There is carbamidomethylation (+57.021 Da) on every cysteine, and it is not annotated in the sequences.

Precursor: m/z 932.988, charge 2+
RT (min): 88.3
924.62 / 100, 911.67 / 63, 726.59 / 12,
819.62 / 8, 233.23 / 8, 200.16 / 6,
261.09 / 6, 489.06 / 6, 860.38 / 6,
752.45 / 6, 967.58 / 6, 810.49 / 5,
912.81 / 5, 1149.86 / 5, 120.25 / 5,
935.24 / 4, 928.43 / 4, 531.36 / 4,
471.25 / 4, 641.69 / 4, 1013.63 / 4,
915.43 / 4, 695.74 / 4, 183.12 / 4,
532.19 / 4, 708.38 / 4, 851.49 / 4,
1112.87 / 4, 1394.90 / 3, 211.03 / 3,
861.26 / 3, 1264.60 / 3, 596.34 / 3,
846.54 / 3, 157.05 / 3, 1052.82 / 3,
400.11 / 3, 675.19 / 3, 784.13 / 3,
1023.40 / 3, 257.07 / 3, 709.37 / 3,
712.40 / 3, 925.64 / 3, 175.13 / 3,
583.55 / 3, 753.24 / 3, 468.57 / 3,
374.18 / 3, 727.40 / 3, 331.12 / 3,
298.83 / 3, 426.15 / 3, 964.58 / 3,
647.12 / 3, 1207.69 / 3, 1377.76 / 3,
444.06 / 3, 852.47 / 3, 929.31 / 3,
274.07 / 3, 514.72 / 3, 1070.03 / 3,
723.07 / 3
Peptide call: [Carbamyl]-IQEGVAALGGYGEVFRR
Conf.: 40%
Interpreted peaks: 120.25 imm(F); 175.13 y(1); 257.07 a(2); 331.12 y(2); 471.25 b(4); 712.40 b(7); 726.59 y(14)^2; 1023.40 y(9)-17; 1207.69 y(11)-17; 1377.76 y(13)-17; 1394.90 y(13)

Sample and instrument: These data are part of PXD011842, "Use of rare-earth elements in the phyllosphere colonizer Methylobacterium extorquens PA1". organism=Methylorubrum extorquens PA1. Experimental condition: strain: PA1; material: bacterial cells. Proteins were cut into peptides with trypsin. The instrument was Orbitrap Fusion, and the fragmentation method was HCD. Fragment masses are of low resolution, good to about 0.5 m/z.